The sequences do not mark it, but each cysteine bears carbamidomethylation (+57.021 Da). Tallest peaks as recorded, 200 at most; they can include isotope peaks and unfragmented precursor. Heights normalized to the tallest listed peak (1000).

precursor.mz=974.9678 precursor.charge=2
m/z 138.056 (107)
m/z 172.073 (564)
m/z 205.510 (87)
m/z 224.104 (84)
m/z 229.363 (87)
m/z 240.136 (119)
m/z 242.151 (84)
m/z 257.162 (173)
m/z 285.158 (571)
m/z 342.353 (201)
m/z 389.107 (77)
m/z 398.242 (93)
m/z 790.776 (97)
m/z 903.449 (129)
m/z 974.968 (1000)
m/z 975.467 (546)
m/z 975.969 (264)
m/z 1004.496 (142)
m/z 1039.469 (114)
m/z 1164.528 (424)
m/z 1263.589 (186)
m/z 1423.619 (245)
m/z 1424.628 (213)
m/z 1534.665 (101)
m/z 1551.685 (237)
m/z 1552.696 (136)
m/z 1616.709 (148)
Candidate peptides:
  GNLLQCVCTGNGRGEWK [high]
Precursor error: +8.6 ppm | Bonds covered: 8 of 16 | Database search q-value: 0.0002 | Order not fixed by the main ion series: G1-N2, G10-K17
Labelled peaks:
y8 903.449
y9 1004.496
y10 1164.528
y11 1263.589
y12 1423.619
y13 1551.685
b2 172.073
b3 285.158
b4 398.242
y13-NH3 1534.665
a3 257.162
p++ 974.968
int(LQ) 242.151
p++ iso1 975.467
p++ iso2 975.969
y12 iso1 1424.628
y13 iso1 1552.696

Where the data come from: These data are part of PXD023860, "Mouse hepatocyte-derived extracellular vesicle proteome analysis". Sample organism: Mus musculus. Sample conditions: strain: AML12; material: extracellular vesicles from hepatocyte conditioned medium; genotype: wild type; medium: serum-free medium; time: 48 h conditioning; extract: ultracentrifugation EV pellet. The peptides result from digestion with trypsin. Tandem mass spectra were obtained on Q Exactive.